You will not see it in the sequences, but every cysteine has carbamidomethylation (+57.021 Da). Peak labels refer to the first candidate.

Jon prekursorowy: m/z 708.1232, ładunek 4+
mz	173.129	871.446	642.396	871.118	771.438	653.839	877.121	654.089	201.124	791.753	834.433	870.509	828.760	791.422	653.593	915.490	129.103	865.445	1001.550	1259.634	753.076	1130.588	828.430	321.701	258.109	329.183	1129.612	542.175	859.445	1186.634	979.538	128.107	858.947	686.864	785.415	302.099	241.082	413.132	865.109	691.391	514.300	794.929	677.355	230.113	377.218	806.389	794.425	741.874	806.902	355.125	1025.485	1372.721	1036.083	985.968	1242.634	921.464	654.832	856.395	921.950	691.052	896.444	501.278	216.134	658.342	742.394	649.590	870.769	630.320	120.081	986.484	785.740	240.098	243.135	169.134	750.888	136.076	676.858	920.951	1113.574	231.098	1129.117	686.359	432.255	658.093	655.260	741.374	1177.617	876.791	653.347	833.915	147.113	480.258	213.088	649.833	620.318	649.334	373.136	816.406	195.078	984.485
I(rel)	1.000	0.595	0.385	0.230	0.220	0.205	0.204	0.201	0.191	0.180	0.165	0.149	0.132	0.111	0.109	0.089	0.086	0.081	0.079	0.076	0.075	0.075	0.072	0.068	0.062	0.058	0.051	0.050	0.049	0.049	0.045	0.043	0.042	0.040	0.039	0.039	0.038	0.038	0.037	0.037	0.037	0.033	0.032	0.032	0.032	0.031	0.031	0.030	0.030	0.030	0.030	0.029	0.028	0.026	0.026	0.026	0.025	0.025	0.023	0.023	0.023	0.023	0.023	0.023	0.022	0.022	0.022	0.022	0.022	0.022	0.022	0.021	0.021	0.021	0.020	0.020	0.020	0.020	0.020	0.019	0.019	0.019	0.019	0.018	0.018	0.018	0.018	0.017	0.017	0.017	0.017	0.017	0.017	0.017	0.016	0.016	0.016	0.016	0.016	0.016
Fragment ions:
147.11,y1 +K
432.26,y3 +RE
642.40,y5 +PL
321.70,y5++
771.44,y6 +E
870.51,y7 +V
1001.55,y8 +M
501.28,y8++
1130.59,y9 +E
1259.63,y10 +E
630.32,y10++
1372.72,y11 +I
686.86,y11++
794.43,y13++ +SK
858.95,y14++ +E
915.49,y15++ +I
979.54,y16++ +K
1036.08,y17++ +L
691.05,y17+++
1129.12,y19++ +GE
753.08,y19+++
1186.63,y20++ +N[+0.9840]
791.42,y20+++
834.43,y21+++ +E
877.12,y22+++ +Q
658.09,y22++++
686.36,y23++++ +I
201.12,b2 +SI
329.18,b3 +Q
1113.57,b10
1242.63,b11 +E
129.10,y1-H2O
377.22,y6-H2O++
742.39,y12-NH3++
785.42,y13-H2O++
1177.62,y20-H2O++
173.13,a2
216.13,int(SK)
230.11,int(QE-CO)
240.10,int(QE-H2O)
243.14,int(EL)
258.11,int(QE)
302.10,int(EN[+0.9840]G)
355.13,int(QEN[+0.9840]-H2O)
373.14,int(QEN[+0.9840])
658.34,y22++++ isotope
691.39,y17+++ isotope
791.75,y20+++ isotope
794.93,y13++ isotope
859.45,y14++ isotope
1129.61,y19++ isotope
Plausible peptides:
1. SIQEN[+0.9840]GELKIESKIEEMVEPLREK: confident, 99%
Modified residues: deamidation on N5
Molecular formula: C121H205N31O44S
Theoretical neutral mass: 2828.4477 Da
Precursor error: +5.6 ppm
Backbone bonds with an ion: 19 of 23
Source protein: UDP-glucuronic acid decarboxylase 1 (UXS1, Q8NBZ7)
Residues: 42-65
Species: Homo sapiens
Order taken from the database: G6-E7, S12-K13, P20-L21, R22-E23

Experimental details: The sample originates from Homo sapiens. Digestion enzyme: trypsin. The experiment used HCD for fragmentation.